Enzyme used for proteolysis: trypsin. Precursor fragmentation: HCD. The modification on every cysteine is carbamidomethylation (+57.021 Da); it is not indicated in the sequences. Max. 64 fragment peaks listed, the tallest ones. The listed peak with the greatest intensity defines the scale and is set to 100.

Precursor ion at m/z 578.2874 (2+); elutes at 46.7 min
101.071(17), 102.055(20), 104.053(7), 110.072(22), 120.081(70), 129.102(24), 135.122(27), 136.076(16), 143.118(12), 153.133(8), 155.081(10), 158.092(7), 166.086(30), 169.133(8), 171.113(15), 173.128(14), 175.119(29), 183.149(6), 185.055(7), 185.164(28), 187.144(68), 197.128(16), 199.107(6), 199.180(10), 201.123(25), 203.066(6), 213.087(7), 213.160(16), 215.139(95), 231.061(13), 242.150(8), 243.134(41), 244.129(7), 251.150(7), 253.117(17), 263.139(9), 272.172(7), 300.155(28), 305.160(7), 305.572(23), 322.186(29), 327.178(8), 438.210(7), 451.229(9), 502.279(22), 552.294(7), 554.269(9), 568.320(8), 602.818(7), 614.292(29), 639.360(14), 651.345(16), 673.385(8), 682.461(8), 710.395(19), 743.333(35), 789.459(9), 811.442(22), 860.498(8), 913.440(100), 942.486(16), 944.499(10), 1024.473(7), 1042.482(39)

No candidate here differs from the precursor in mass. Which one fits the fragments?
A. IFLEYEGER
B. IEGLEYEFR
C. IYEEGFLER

Result: B, IEGLEYEFR. b and y ions matched in the spectrum: 2 for A, 9 for B and 2 for C.

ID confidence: almost certain, 99%
Fragment annotation: y1 175.12 | y2 322.19 | y3 451.23 | y4 614.29 | y5 743.33 | y7 913.44 | y8 1042.48 | b2 243.13 | b3 300.16 | y1-NH3 158.09 | y2-NH3 305.16 | y8-H2O 1024.47 | a2 215.14 | internal-GL-CO 143.12 | internal-GL 171.11 | E immonium 102.06 | F immonium 120.08 | Y immonium 136.08